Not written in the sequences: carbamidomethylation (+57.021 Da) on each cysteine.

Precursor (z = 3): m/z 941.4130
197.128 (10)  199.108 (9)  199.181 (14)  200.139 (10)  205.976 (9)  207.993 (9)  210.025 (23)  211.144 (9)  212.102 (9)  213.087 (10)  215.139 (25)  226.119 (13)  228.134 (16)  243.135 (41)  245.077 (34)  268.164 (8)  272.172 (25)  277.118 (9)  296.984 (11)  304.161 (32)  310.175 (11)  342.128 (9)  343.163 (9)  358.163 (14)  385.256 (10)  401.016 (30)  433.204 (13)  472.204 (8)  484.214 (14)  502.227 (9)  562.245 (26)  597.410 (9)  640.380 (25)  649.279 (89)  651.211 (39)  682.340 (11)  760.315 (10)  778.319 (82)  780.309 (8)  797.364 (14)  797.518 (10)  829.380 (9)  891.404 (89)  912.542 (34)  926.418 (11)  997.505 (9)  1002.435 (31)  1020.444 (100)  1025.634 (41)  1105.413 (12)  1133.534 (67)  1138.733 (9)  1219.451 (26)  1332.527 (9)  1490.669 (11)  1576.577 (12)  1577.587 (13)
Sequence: GMEADM[Oxidation]PDEINIDELLELESEEER (confidence 0.60); GM[Oxidation]EADMPDEINIDELLELESEEER (confidence 0.35)
The site of the modification is ambiguous.
From protein: Protein phosphatase 1 regulatory subunit 14A (PPP1R14A, Q96A00)
Peak labels under the best match: 304.161 [y2], 433.204 [y3], 562.245 [y4], 649.279 [y5], 778.319 [y6], 891.404 [y7], 1020.444 [y8], 1133.534 [y9], 1490.669 [y12], 651.211 [b6], 1105.413 [b10], 1219.451 [b11], 1332.527 [b12], 760.315 [y6-H2O], 1002.435 [y8-H2O], 200.139 [int(IN-CO)], 213.087 [int(PD)], 215.139 [int(EI-CO)], 228.134 [int(IN)], 243.135 [int(EI)], 245.077 [int(DE)], 342.128 [int(PDE)], 343.163 [int(NID)], 358.163 [int(DEI)], 472.204 [int(DEIN)], 682.340 [int(PDEINI)]

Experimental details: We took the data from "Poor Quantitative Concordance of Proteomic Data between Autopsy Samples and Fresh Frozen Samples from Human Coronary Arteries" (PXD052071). organism=Homo sapiens. Conditions of this sample: material: left anterior descending coronary artery, distal segment. Cleaved with trypsin. Run on Q Exactive HF, fragmented with HCD.